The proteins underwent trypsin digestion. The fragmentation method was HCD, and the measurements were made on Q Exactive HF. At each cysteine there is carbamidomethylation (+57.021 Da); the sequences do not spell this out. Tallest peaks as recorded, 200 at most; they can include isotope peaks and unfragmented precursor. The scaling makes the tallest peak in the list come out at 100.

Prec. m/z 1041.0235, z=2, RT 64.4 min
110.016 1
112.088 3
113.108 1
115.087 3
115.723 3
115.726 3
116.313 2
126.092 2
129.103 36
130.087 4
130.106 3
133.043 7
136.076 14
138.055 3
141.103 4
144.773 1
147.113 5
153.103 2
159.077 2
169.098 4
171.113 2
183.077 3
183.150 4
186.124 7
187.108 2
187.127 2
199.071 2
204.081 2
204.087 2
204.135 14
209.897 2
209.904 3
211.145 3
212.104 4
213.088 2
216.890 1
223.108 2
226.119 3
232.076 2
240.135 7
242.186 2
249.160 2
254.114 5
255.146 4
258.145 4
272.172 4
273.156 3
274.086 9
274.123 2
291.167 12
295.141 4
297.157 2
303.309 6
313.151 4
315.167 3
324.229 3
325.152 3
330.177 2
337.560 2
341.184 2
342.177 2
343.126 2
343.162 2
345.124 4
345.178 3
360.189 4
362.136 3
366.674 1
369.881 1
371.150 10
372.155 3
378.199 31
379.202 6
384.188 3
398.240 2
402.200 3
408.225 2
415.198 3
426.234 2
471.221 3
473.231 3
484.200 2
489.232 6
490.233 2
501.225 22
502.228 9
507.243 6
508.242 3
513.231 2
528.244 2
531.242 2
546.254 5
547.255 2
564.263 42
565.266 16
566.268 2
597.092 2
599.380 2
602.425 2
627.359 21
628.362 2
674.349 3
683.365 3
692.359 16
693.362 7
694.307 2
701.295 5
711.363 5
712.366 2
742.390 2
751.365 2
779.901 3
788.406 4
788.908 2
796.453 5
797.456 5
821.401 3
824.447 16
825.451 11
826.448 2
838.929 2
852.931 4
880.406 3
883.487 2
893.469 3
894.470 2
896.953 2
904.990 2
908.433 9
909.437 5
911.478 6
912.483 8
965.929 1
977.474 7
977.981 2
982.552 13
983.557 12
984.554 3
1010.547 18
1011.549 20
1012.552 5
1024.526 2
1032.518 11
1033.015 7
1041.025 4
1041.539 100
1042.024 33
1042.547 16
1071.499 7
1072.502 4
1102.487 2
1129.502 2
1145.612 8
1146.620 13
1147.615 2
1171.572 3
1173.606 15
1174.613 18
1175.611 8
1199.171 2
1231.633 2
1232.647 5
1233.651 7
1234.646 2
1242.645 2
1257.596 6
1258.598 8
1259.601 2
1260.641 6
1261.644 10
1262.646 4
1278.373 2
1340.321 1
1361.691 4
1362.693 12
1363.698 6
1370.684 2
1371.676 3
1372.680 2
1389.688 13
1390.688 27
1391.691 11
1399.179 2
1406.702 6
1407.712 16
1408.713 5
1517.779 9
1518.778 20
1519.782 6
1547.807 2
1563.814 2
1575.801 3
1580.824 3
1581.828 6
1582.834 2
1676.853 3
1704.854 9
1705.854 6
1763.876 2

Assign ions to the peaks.
immonium R-17 (112.088) | y1-18 (129.103) | y1-17 (130.087) | y1-18 iso1 (130.106) | immonium C(cam) (133.043) | immonium Y (136.076) | y1 (147.113) | int PL-28 (183.150) | y2-18 (186.124) | y2-17 (187.108) | y2-18 iso1 (187.127) | int CA-28 (204.081) | y2 (204.135) | int PL (211.145) | int CA (232.076) | int EK-18 (240.135) | int EK (258.145) | y3-18 (273.156) | b2 (274.086) | y3 (291.167) | int EKG-18 (297.157) | int EKG (315.167) | int PLI (324.229) | b3 (345.124) | int SEK (345.178) | y4-18 (360.189) | y4 (378.199) | y4 iso1 (379.202) | int SEKG (402.200) | a4 (473.231) | b4-17 (484.200) | y5-18 (489.232) | y5-18 iso1 (490.233) | b4 (501.225) | b4 iso1 (502.228) | y5 (507.243) | int YSEK (508.242) | y6-18 (546.254) | y6-18 iso1 (547.255) | y6 (564.263) | y6 iso1 (565.266) | y6 iso2 (566.268) | y7-18 (674.349) | a6 (683.365) | y7 (692.359) | y7 iso1 (693.362) | b6 (711.363) | b6 iso1 (712.366) | y14(2+) (742.390) | a7 (796.453) | a7 iso1 (797.456) | y8 (821.401) | b7 (824.447) | b7 iso1 (825.451) | b7 iso2 (826.448) | a8 (883.487) | b8-18 (893.469) | b8-18 iso1 (894.470) | y9 (908.433) | y9 iso1 (909.437) | b8 (911.478) | a9 (982.552) | a9 iso1 (983.557) | a9 iso2 (984.554) | b9 (1010.547) | b9 iso1 (1011.549) | b9 iso2 (1012.552) | p-17(2+) (1032.518) | p-17(2+) iso1 (1033.015) | p(2+) (1041.025) | y10 (1071.499) | y10 iso1 (1072.502) | a10 (1145.612) | b10 (1173.606) | b10 iso1 (1174.613) | b10 iso2 (1175.611) | a11 (1232.647) | y12 (1257.596) | y12 iso1 (1258.598) | y12 iso2 (1259.601) | b11 (1260.641) | a12 (1361.691) | y13 (1370.684) | b12-18 (1371.676) | b12-18 iso1 (1372.680) | b12 (1389.688) | b13 (1517.779) | y15 (1580.824)

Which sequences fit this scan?
1. (+42.01)-ACARPLISVYSEKGESSGK: near certain, 99%

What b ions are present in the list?
b2, b3, b4, b6, b7, b8, b9, b10, b11, b12 and b13.

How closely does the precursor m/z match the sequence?
m/z calculated: 1041.0202. Resulting error: +3.1 ppm.

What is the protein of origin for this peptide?
Large ribosomal subunit protein uL4 (Rpl4, Q9D8E6), residues 2 to 20.

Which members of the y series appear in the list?
y1, y2, y3, y4, y5, y6, y7, y8, y9, y10, y12, y13, y14 and y15.